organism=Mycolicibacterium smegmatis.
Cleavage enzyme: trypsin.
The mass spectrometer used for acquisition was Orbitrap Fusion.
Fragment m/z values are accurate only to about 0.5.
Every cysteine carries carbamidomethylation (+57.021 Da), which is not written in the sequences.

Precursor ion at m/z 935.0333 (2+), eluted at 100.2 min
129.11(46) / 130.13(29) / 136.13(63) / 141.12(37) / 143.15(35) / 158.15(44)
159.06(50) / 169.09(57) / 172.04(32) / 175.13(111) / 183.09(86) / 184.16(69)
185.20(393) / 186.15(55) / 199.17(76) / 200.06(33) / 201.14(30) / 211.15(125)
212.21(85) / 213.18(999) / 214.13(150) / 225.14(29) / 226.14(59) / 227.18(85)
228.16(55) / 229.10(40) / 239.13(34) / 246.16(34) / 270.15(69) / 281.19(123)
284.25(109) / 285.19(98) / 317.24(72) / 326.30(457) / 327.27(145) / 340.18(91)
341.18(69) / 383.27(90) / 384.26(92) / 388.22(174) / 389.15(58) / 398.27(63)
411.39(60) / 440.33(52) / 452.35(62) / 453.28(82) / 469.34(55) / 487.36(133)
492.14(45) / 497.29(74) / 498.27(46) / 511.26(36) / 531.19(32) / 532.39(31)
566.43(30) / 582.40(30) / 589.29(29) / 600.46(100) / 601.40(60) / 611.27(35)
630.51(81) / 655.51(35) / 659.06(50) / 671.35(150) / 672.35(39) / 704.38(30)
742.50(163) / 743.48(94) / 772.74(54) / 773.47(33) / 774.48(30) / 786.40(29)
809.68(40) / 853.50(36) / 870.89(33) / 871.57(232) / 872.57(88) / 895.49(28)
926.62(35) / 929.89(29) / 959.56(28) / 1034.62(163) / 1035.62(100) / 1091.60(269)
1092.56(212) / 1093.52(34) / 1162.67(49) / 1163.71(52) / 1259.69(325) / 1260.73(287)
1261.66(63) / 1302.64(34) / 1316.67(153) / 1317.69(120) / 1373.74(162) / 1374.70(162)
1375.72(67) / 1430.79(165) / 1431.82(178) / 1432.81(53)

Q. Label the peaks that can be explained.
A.
| m/z | ion |
|---|---|
| 175.13 | y1 |
| 246.16 | y2 |
| 317.24 | y3 |
| 388.22 | y4 |
| 487.36 | y5 |
| 600.46 | y6 |
| 671.35 | y7 |
| 742.50 | y8 |
| 871.57 | y9 |
| 1034.62 | y10 |
| 1091.60 | y11 |
| 1162.67 | y12 |
| 1259.69 | y13 |
| 630.51 | y13²⁺ |
| 1316.67 | y14 |
| 1373.74 | y15 |
| 1430.79 | y16 |
| 213.18 | b2 |
| 326.30 | b3 |
| 158.15 | y1-NH3 |
| 469.34 | y5-H2O |
| 853.50 | y9-H2O |
| 185.20 | a2 |
| 411.39 | a4 |
| 136.13 | Imm-Y |
| 389.15 | y4 13C |
| 672.35 | y7 13C |
| 743.48 | y8 13C |
| 872.57 | y9 13C |
| 1035.62 | y10 13C |
| 1092.56 | y11 13C |
| 1260.73 | y13 13C |
| 1317.69 | y14 13C |
| 1374.70 | y15 13C |
| 1431.82 | y16 13C |

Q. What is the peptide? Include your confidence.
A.
1. IVILGGGPAGYEAALVAAAR [0.99]

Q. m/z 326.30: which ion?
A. The annotation at m/z 326.30 is b3, which stands for the first 3 residues (IVI), charge 1+.